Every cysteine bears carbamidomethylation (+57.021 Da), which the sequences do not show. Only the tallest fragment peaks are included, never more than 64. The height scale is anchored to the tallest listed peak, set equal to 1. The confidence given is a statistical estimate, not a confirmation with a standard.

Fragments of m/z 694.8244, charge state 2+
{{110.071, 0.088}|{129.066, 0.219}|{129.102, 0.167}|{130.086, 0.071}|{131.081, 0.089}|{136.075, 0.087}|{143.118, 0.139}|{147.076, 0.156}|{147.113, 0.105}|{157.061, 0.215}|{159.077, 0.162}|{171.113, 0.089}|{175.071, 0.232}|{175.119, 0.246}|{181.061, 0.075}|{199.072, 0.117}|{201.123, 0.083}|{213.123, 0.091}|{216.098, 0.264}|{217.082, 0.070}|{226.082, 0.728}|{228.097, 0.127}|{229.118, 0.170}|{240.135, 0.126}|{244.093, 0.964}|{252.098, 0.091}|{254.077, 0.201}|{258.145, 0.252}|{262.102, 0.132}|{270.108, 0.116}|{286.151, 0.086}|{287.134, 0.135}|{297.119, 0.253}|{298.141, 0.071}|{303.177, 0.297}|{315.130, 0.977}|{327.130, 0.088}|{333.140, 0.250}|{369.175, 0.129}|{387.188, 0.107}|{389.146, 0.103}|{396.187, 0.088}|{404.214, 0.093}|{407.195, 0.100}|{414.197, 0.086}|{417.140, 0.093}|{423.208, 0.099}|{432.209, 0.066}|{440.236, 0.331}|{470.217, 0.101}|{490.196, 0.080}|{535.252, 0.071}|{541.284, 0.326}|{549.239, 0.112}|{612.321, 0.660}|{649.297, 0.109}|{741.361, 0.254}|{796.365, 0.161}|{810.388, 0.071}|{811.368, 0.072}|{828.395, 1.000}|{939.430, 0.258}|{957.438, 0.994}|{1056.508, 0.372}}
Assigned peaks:
mz,ion
828.395,y7
957.438,y8
315.130,b4-H2O
244.093,b3-H2O
612.321,y5
1056.508,y9
440.236,y3
541.284,y4
303.177,y2
939.430,y8-H2O
741.361,y6
258.145,int. SAV
333.140,b4
175.119,y1
175.071,b2
157.061,b2-H2O
229.118,int. VE
159.077,int. SA
147.076,a2
143.118,int. AV-CO
262.102,b3
240.135,int. SAV-H2O
199.072,int. ES-H2O
387.188,int. SAVE
470.217,y8-H2O^2
423.208,y3-NH3
404.214,a5
131.081,int. SA-CO
171.113,int. AV
110.071,imm H
286.151,y2-NH3
414.197,b5-H2O
201.123,int. VE-CO
811.368,y7-NH3
810.388,y7-H2O
217.082,int. ES
432.209,b5
Peptide matches:
1. SSSAVESEATHQR	99%
Error: +1.1 ppm | Matched intensity: 71% | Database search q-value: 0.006 | Source protein: DNA repair protein RAD52 homolog (RAD52, P43351) | Organism: Homo sapiens | Cleavage: one end was not made by the enzyme | Order not shown by the fragments: none

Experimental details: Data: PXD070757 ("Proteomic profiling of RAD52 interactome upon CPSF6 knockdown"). The sample was prepared from Homo sapiens. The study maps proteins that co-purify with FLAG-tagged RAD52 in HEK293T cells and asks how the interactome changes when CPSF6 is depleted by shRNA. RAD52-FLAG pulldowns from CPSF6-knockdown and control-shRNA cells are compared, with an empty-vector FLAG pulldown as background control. Sample conditions: strain: HEK293T; material: cells; genotype: control shRNA; treatment: RAD52-FLAG bait; extract: anti-FLAG immunoprecipitation. The protease used was trypsin. Which instrument and fragmentation? Q Exactive and HCD.